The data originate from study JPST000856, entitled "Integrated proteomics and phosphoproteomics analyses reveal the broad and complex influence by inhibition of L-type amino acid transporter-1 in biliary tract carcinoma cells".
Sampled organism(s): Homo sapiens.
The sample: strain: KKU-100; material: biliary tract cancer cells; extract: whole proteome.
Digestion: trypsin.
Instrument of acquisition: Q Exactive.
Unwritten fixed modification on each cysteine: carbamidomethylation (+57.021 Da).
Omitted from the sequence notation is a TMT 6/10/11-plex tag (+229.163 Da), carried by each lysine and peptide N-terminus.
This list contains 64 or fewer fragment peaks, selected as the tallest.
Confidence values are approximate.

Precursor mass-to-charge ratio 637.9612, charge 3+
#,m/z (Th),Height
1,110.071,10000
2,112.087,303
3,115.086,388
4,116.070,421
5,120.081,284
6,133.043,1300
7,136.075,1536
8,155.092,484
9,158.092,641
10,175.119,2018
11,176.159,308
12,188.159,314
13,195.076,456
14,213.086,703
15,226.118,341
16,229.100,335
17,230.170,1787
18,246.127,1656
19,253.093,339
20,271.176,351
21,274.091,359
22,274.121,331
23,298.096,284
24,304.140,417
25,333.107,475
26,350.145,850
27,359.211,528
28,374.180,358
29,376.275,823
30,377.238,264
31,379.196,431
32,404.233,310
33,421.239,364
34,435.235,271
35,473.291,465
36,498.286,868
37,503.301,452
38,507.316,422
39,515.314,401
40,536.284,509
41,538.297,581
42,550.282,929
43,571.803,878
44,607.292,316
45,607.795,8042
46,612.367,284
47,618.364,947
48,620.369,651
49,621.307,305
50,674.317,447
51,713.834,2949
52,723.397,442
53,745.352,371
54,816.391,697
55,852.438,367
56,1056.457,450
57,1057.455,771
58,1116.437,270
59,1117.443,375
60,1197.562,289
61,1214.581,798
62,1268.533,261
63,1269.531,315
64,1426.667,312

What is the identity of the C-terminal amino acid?
That is glycine (G).

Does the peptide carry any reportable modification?
None.

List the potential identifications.
ERPQETEDPDHCLG (high, 99%)

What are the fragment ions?
* 110.071 = immonium H
* 112.087 = immonium R-NH3
* 133.043 = immonium C(cam)
* 213.086 = DP internal
* 226.118 = PQ internal
* 230.170 = intact tag
* 246.127 = CL-CO internal
* 253.093 = DH internal
* 274.121 = CL internal
* 298.096 = HC internal
* 350.145 = PDH internal
* 359.211 = b1
* 435.235 = b5^2
* 498.286 = b2-NH3
* 515.314 = b2
* 550.282 = b7^2
* 607.795 = b8^2
* 612.367 = b3
* 713.834 = b10^2
* 723.397 = b4-NH3
* 852.438 = b5-NH3
* 1197.562 = b8-NH3
* 1214.581 = b8
* 1426.667 = b10

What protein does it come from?
Thiamine-triphosphatase (THTPA, Q9BU02), residues 217 to 230.

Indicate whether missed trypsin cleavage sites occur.
None.

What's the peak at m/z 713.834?
m/z 713.834 is b10^2: the first 10 residues (ERPQETEDPD), charge 2+.